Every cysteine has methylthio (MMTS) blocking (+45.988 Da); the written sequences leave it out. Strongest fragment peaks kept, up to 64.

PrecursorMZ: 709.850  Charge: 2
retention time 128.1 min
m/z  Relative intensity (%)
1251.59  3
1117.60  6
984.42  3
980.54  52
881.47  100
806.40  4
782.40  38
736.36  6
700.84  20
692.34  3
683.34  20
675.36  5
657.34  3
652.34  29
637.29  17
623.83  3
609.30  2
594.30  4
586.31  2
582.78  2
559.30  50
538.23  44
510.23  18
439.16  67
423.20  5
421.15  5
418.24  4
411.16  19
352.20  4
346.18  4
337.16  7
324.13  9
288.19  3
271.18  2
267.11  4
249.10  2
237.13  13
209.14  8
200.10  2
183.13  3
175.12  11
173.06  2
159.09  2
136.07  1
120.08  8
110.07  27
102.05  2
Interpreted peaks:
immonium E	102.05
immonium H	110.07
immonium F	120.08
b2	173.06
y1	175.12
internal HV-CO	209.14
internal HV	237.13
internal EH-H2O	249.10
internal EH	267.11
y2-NH3	271.18
internal GEH	324.13
a4	411.16
y3-NH3	418.24
b4-H2O	421.15
internal GEHV	423.20
b4	439.16
a5	510.23
b5	538.23
y9²⁺	559.30
a6	609.30
y10²⁺	623.83
b6	637.29
y11²⁺	652.34
y5	683.34
p-H2O²⁺	700.84
b7	736.36
y6	782.40
y7	881.47
y8	980.54
b9	984.42
y9	1117.60
First choice: DGEHVVVCVFLR (99%)
Modified residues: only the fixed ones
Calculated mass: 1417.6846 Da
Matched intensity: 92%
Backbone bonds with an ion: 9 of 11
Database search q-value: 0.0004
Neutral mass: 1417.685 Da

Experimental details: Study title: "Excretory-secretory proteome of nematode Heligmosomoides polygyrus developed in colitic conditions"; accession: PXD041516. In terms of species, the sample is from Heligmosomoides polygyrus bakeri. Recorded for this sample: material: excretory-secretory products; time: L4 stage (6 days post infection). Digest: trypsin. The instrument in this experiment was LTQ Orbitrap Elite.